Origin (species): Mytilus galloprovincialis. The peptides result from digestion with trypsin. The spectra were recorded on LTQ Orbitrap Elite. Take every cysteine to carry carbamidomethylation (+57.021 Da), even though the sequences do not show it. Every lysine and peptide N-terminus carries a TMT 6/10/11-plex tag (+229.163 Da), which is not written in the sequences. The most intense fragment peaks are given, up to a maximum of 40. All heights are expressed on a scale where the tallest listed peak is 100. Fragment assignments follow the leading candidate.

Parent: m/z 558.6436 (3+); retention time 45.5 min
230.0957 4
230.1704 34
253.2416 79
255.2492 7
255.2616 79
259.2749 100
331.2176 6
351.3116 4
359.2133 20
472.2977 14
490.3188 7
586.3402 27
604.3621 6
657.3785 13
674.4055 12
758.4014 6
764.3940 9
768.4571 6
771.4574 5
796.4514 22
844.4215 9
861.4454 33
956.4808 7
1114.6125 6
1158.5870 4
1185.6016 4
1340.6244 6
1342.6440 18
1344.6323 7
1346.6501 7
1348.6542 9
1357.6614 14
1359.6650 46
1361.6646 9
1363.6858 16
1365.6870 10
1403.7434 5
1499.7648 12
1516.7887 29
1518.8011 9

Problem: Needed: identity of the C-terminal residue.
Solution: N = asparagine.

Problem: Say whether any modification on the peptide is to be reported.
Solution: Modifications to report: none.

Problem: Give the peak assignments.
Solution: y2 = 490.3188, y3 = 604.3621, y4 = 764.3940, y5 = 861.4454, b1 = 359.2133, b2 = 472.2977, b3 = 586.3402, b4 = 657.3785, y5-17 = 844.4215, y8-17 = 1185.6016, b5-17 = 796.4514, a1 = 331.2176, cleaved tag = 230.1704

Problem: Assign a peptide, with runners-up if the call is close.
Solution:
  EINARPCNKN [99%]

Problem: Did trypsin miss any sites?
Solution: Yes: after K9 (1 in all).

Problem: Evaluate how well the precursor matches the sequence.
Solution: By calculation the m/z is 558.6434, which means an error of +0.3 ppm.